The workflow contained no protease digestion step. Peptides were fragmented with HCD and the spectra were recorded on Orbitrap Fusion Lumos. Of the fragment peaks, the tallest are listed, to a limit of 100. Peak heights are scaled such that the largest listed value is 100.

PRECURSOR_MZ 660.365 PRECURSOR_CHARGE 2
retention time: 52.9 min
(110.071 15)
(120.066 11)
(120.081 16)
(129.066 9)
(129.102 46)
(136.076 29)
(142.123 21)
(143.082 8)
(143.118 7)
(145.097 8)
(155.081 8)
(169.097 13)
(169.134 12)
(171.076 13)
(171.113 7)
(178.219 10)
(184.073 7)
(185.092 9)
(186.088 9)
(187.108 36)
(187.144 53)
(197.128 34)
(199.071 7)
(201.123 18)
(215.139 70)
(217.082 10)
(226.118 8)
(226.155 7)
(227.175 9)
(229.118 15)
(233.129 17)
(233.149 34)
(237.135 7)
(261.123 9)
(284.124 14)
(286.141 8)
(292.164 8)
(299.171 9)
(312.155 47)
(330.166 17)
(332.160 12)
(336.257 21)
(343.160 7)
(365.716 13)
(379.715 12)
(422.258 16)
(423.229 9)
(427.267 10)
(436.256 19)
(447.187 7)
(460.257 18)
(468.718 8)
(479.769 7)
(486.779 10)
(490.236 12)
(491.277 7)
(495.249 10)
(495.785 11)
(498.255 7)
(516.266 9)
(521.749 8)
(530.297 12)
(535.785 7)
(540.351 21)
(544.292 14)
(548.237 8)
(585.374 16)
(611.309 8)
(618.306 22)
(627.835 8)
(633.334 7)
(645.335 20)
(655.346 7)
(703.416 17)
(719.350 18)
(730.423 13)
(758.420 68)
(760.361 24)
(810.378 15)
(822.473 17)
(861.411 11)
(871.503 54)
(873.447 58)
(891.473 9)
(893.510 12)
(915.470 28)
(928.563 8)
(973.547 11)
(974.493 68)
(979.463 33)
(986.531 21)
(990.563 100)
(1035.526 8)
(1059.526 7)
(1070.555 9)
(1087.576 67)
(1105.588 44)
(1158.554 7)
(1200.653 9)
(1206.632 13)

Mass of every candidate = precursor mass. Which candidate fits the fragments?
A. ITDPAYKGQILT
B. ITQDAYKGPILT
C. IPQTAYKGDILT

Option A. Ion matches (b and y): 15 for A, 9 for B and 7 for C.

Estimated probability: 99%
Labelled peaks:
120.07,y(1)
233.15,y(2)
822.47,y(7)
893.51,y(8)
990.56,y(9)
495.79,y(9)^2
1105.59,y(10)
1206.63,y(11)
215.14,b(2)
330.17,b(3)
498.26,b(5)
974.49,b(9)
1087.58,b(10)
544.29,b(10)^2
1200.65,b(11)
486.78,y(9)-18^2
197.13,b(2)-18
312.16,b(3)-18
1070.56,b(10)-17
535.79,b(10)-17^2
187.14,a(2)
284.12,internal DPA
299.17,internal GQI
332.16,internal PAY
427.27,internal KGQI
447.19,internal DPAY
460.26,internal PAYK
645.34,internal PAYKGQ
136.08,imm Y